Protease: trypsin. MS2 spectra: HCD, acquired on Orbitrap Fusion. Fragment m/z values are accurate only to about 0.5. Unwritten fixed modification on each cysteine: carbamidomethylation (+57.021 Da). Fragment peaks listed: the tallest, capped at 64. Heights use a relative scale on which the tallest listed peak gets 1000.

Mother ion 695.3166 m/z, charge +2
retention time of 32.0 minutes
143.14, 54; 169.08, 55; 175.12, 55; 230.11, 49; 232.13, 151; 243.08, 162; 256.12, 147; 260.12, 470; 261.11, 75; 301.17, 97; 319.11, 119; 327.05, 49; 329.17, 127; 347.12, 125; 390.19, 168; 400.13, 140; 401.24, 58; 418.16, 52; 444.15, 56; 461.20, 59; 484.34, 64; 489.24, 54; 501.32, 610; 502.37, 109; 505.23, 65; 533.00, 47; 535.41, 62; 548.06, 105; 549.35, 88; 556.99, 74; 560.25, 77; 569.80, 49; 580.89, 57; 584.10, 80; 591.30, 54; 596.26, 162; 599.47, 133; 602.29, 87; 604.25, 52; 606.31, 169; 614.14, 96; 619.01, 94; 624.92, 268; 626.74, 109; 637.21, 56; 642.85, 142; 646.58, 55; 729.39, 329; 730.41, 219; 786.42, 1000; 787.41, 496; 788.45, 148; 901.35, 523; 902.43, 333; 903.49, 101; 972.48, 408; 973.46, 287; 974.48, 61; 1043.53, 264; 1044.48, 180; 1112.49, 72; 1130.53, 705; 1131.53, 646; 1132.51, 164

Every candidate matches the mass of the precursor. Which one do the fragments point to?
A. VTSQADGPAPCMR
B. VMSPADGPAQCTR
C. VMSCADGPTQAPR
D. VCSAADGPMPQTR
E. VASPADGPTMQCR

D - VCSAADGPMPQTR.

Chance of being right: 99%
Explained peaks: 175.12 is y1+; 501.32 is y4+; 729.39 is y6+; 786.42 is y7+; 901.35 is y8+; 972.48 is y9+; 1043.53 is y10+; 1130.53 is y11+; 260.12 is b2+; 347.12 is b3+; 418.16 is b4+; 489.24 is b5+; 604.25 is b6+; 484.34 is y4-NH3+; 1112.49 is y11-H2O+; 243.08 is b2-NH3+; 329.17 is b3-H2O+; 400.13 is b4-H2O+; 232.13 is a2+; 319.11 is a3+; 390.19 is a4+; 461.20 is a5+; 502.37 is y4+ iso1; 787.41 is y7+ iso1; 902.43 is y8+ iso1; 973.46 is y9+ iso1; 1044.48 is y10+ iso1